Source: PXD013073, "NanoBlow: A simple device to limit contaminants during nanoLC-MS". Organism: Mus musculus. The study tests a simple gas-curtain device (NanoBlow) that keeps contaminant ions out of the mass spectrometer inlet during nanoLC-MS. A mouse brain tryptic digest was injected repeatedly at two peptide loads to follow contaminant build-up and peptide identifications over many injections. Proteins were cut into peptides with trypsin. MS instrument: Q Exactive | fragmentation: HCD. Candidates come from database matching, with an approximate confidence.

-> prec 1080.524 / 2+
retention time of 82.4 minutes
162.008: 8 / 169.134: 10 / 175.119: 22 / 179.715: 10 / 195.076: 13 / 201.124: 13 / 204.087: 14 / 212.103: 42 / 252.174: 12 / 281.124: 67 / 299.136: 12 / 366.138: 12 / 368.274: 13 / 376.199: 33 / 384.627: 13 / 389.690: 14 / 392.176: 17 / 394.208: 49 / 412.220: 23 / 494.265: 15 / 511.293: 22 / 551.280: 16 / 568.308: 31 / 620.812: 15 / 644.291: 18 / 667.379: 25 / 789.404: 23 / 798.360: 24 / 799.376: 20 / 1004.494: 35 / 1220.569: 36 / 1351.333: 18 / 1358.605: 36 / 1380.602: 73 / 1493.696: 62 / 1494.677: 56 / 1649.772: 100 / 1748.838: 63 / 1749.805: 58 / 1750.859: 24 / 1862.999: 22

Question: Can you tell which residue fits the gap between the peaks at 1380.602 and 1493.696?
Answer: The gap amounts to 113.094; the matching residue is leucine or isoleucine (L/I) at residue mass 113.084.

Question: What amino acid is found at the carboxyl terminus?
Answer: Arginine (R).

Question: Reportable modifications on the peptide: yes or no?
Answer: Yes. On the peptide: carbamidomethylation on C9 and carbamidomethylation on C19.

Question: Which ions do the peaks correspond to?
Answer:
  1649.772 y15
  1380.602 y12
  281.124 b3-H2O
  1748.838 y16
  1493.696 y13
  394.208 b4-H2O
  212.103 b2
  1220.569 y11
  1004.494 y9
  568.308 b6
  667.379 b7
  789.404 y7
  412.220 b4
  175.119 y1
  511.293 b5
  392.176 y3
  551.280 b6-NH3
  494.265 b5-NH3
  195.076 b2-NH3
  201.124 int SI
  299.136 b3

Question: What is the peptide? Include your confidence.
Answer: NPSIVGVLC[+57.0215]TDSQGLNLGC[+57.0215]R
Reliability: fairly confident